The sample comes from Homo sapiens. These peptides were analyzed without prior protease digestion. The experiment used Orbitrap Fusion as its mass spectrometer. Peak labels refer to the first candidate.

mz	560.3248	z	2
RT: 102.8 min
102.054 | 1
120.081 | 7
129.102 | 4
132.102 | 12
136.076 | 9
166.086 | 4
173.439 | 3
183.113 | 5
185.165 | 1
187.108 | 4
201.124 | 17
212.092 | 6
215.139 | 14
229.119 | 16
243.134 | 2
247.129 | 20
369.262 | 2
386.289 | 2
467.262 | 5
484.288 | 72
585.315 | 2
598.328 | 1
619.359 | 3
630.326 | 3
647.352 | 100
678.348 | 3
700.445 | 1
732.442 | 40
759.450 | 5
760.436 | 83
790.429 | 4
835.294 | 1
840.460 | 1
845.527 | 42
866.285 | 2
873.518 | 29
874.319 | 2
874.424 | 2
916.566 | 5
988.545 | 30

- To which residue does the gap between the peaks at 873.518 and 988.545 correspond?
  Between the peaks lies a gap of 115.027, matching aspartate (D), for which the residue mass is 115.027.

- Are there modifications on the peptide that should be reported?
  No, none.

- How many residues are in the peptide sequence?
  9 residues long.

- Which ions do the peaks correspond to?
  132.10 -> y1 +L, 247.13 -> y2 +D, 369.26 -> b3 +RVI, 484.29 -> b4 +D, 647.35 -> b5 +Y, 760.44 -> b6 +I, 873.52 -> b7 +L, 988.55 -> b8 +D, 229.12 -> y2-H2O, 467.26 -> b4-NH3, 630.33 -> b5-NH3, 619.36 -> a5, 732.44 -> a6, 845.53 -> a7, 136.08 -> immonium Y

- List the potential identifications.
  RVIDYILDL, 0.99